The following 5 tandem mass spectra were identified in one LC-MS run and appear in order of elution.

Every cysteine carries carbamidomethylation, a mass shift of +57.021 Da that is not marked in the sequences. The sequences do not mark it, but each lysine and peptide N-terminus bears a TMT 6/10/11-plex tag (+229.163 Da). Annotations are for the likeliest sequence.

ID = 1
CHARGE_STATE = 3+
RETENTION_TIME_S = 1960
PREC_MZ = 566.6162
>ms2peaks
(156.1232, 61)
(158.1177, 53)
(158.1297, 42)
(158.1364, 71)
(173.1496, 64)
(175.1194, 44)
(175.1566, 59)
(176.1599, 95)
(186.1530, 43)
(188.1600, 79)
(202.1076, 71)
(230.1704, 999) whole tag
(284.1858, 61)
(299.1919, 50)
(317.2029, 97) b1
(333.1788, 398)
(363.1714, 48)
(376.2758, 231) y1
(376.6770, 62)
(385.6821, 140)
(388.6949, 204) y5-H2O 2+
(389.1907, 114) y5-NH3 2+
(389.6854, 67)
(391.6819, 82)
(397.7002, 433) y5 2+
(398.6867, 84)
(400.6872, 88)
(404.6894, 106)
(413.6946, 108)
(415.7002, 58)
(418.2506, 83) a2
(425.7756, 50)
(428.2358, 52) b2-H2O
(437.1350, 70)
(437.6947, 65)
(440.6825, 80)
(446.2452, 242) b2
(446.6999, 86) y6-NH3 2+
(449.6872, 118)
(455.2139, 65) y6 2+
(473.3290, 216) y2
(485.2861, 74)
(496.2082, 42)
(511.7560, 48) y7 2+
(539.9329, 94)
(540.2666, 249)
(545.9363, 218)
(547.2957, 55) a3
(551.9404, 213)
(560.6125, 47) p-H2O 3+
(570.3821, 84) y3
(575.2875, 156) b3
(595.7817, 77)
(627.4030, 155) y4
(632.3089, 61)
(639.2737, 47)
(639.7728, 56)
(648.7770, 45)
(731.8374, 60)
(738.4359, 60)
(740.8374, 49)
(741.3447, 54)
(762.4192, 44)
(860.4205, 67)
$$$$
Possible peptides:
1. SEETLDEGPPK, carrying a calcium ion in place of two protons (+37.947 Da) at an undetermined site | 90%
Organism: Mus musculus

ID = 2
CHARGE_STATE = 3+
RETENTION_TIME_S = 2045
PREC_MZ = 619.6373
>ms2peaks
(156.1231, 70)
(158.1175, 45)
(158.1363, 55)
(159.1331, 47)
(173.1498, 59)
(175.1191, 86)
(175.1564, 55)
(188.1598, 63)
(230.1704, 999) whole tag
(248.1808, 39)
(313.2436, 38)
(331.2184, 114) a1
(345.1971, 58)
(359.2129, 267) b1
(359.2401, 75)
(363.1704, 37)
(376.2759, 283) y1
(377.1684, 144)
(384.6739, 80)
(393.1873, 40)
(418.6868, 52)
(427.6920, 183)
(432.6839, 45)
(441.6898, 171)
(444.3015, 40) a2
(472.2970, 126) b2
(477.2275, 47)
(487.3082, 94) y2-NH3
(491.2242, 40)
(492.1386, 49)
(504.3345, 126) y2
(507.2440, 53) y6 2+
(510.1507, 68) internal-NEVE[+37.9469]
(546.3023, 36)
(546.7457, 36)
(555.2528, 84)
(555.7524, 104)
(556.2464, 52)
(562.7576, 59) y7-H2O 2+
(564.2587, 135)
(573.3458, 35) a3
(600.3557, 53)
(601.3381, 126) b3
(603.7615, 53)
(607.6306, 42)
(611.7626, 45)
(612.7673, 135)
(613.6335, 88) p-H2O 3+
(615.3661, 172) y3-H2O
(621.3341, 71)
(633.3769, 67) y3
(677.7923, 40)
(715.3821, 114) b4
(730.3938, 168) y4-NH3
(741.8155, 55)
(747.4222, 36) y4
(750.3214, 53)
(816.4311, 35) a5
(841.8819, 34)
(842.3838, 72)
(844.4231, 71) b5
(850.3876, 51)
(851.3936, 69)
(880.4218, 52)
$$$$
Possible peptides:
1. ELENEVENEQK + a calcium ion in place of two protons (+37.947 Da) (site open) | 90%

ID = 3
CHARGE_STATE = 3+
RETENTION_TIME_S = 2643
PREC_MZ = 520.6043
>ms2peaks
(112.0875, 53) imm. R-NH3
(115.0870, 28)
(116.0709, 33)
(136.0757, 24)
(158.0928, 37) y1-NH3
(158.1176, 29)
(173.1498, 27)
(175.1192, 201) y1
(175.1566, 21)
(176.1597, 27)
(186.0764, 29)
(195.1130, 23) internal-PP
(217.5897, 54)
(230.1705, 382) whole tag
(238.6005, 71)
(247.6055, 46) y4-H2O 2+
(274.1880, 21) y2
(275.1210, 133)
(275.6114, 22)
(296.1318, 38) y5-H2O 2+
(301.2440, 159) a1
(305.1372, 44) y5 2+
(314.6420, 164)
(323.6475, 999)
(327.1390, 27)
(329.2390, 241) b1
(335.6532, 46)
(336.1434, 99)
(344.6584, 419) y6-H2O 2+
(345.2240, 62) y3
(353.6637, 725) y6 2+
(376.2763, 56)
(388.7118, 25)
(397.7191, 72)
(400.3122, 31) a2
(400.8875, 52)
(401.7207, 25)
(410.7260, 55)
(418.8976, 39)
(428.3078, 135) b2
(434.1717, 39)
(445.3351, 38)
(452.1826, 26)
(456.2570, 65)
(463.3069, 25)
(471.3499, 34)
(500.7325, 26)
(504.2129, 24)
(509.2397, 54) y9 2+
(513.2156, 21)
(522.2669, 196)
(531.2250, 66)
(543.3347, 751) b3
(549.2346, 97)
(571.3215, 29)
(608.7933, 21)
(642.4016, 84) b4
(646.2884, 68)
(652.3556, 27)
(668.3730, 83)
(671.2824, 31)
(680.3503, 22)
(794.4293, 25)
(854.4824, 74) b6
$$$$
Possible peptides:
1. VVDVPDPPEAVR, carrying a calcium ion in place of two protons (+37.947 Da) at an undetermined site | 90%
Organism: Mus musculus

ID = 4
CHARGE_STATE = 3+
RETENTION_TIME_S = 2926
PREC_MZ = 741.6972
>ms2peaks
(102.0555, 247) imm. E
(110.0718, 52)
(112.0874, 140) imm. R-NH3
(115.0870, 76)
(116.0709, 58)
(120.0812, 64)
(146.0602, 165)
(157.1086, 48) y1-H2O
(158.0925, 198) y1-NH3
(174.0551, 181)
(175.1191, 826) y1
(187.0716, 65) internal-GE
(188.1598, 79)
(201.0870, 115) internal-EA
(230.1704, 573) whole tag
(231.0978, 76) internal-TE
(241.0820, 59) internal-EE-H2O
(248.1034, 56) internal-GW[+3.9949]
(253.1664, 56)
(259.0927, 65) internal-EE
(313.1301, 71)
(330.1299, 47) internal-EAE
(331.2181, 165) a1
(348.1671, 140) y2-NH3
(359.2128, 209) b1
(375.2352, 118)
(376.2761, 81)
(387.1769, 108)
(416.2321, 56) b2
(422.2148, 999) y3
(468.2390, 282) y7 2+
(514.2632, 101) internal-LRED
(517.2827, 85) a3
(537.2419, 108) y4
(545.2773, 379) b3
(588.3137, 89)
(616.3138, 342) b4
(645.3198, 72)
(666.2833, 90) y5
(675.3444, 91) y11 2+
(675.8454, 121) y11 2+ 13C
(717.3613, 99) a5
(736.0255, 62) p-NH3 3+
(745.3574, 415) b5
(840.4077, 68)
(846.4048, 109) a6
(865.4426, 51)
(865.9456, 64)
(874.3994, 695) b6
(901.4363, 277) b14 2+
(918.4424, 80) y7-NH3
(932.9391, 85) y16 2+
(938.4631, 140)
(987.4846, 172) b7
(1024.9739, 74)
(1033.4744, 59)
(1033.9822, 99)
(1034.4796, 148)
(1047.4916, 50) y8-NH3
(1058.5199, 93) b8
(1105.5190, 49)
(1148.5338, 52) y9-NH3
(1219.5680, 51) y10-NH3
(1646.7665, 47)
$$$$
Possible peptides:
1. EGEAEELATELREDGW[+3.9949]R | 90%
Monoisotopic mass: 2222.0654 Da | Backbone bonds with an ion: 13 of 16 | Organism: Mus musculus | Order not fixed by the main ion series: T9-E10, L11-R12, G15-W16

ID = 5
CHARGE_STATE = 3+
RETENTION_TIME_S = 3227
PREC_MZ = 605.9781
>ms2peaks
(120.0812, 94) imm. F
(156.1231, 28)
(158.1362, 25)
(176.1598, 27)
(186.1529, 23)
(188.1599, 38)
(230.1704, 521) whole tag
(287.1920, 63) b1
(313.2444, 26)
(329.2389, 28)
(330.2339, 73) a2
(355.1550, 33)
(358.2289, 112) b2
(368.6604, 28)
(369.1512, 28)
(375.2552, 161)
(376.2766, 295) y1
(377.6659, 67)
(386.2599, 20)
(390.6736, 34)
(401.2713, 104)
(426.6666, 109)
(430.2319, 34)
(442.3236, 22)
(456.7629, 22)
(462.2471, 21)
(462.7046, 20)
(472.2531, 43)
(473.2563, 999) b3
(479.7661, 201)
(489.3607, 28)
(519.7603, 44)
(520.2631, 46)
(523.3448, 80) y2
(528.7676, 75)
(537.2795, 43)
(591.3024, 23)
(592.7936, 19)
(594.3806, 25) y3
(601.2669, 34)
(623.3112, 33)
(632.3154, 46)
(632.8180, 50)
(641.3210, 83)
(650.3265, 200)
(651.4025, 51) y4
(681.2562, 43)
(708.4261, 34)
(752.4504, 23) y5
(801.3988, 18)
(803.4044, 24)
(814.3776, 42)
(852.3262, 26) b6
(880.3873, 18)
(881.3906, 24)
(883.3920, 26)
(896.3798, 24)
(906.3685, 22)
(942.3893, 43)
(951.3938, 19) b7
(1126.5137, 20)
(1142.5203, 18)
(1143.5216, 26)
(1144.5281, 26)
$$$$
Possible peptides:
1. GADPEDVITGAFK + a calcium ion in place of two protons (+37.947 Da) (site open) | 90%

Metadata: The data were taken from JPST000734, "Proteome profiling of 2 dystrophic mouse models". Material from Mus musculus was analysed. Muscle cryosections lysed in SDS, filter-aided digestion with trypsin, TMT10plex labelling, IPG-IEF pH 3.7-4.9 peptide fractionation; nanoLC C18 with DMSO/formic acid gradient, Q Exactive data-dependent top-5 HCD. The sample: strain: C57BL/6 background; material: tibialis anterior muscle; health: mixed: healthy and Duchenne muscular dystrophy models; multiplexed genotypes: wild type, mdx, mdx52 (3 mice each); fraction: IEF fraction 17. The proteins underwent trypsin digestion. Measured on Q Exactive (HCD).